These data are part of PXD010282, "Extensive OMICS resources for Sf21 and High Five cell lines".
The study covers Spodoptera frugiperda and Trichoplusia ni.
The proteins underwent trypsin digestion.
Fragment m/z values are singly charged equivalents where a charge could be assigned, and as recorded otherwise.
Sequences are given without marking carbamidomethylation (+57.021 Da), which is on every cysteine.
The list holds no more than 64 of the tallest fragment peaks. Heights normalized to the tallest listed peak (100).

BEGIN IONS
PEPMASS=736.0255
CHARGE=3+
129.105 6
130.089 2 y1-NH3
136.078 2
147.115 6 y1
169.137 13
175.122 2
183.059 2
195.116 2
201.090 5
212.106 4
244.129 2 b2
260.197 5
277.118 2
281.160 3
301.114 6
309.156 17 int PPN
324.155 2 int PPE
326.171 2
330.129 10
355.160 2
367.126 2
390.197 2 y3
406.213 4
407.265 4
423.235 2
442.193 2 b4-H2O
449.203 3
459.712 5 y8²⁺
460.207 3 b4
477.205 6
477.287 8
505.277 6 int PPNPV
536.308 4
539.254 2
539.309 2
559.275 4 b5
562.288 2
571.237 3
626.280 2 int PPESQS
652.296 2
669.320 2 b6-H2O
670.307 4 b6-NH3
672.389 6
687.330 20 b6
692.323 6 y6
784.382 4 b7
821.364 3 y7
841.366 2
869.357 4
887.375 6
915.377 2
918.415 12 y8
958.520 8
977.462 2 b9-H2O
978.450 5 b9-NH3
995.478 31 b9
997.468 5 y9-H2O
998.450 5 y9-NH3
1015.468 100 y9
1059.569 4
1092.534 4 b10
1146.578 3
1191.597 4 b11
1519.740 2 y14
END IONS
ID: KDSEVQPPNPVPPESQSNEK (0.99)
Share of listed intensity explained: 65%
Backbone bonds with an ion: 13 of 19
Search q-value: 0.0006
Observed mass: 2205.055 Da